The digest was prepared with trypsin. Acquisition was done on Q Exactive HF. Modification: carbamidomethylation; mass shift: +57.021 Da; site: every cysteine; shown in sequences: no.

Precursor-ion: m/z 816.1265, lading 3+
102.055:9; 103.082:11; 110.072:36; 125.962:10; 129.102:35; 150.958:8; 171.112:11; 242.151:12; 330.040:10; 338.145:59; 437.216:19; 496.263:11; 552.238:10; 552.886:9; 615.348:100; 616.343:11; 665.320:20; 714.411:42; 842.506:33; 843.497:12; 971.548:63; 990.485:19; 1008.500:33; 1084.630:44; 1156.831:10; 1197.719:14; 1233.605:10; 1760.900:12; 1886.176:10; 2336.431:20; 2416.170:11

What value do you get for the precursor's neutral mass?
2445.358 Da, calculated as (m/z − 1.00728) × 3.

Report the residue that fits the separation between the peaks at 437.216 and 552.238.
Observed difference: 115.022. Matching residue: aspartate (D). Residue mass: 115.027.

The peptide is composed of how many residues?
Its length is 21 residues.

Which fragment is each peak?
m/z 615.35: y5
m/z 714.41: y6
m/z 842.51: y7
m/z 971.55: y8
m/z 1084.63: y9
m/z 1197.72: y10
m/z 338.15: b3
m/z 437.22: b4
m/z 552.24: b5
m/z 665.32: b6
m/z 1008.50: b9
m/z 990.49: b9-18
m/z 242.15: int LQ
m/z 102.06: Imm-E
m/z 110.07: Imm-H

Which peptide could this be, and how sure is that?
(ac)-ASHVDLLTELQLLEKVPTLER, 0.99

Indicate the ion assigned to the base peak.
That peak, m/z 615.348, is y5: the last 5 residues (PTLER), charge 1+.